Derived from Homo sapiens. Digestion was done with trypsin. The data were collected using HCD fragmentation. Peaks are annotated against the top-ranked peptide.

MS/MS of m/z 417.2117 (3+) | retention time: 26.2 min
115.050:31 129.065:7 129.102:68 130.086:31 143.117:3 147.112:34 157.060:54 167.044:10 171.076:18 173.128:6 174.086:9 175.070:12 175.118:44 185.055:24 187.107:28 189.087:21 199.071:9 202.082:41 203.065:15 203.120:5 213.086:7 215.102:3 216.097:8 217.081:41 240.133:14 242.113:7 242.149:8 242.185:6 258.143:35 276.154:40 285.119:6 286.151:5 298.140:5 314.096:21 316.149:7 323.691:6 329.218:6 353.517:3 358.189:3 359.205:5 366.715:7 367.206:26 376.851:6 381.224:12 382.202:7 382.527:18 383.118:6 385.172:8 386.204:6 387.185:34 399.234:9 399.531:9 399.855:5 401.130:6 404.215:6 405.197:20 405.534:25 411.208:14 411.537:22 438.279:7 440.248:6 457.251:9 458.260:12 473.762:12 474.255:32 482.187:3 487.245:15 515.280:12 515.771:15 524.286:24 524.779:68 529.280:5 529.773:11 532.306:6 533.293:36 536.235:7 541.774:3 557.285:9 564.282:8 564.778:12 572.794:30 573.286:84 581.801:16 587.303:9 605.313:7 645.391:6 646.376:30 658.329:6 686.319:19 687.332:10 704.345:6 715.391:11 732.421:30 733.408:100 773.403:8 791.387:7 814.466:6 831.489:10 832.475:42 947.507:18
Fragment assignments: y1 +K at 147.112; y2 +E at 276.154; y3 +Q[Deamidated] at 405.197; y4 +K at 533.293; y5 +L at 646.376; y5++ at 323.691; y6 +S at 733.408; y6++ at 367.206; y7 +V at 832.475; y8 +D at 947.507; y8++ at 474.255; y9++ +T at 524.779; y10++ +N at 581.801; b2 +SN at 202.082; y1-H2O at 129.102; y1-NH3 at 130.086; y2-H2O at 258.143; y3-H2O at 387.185; y4-H2O at 515.280; y6-H2O at 715.391; y7-H2O at 814.466; y9-H2O++ at 515.771; y10-H2O++ at 572.794; y10-NH3++ at 573.286; b2-NH3 at 185.055; b3-H2O at 285.119; b4-NH3 at 401.130; a2 at 174.086; parent-H2O+++ at 411.208; parent-NH3+++ at 411.537; internal VS at 187.107; internal TD-CO at 189.087; internal TD-H2O at 199.071; internal DV at 215.102; internal NT at 216.097; internal TD at 217.081; internal LK at 242.185; internal TDV-H2O at 298.140; internal TDV at 316.149; internal SLK at 329.218; internal SLKQ[Deamidated] at 458.260
Sequence: SNTDVSLKQ[Deamidated]EK, confident, 99%
Modifications: deamidation on Q9 | Molecular formula: C51H88N14O22 | Calculated mass: 1248.6198 Da | Error: -5.2 ppm | From protein: MORC family CW-type zinc finger protein 1 (MORC1, Q86VD1) | Residues: 734-744 | Species: Homo sapiens | Residues the ladder does not order: none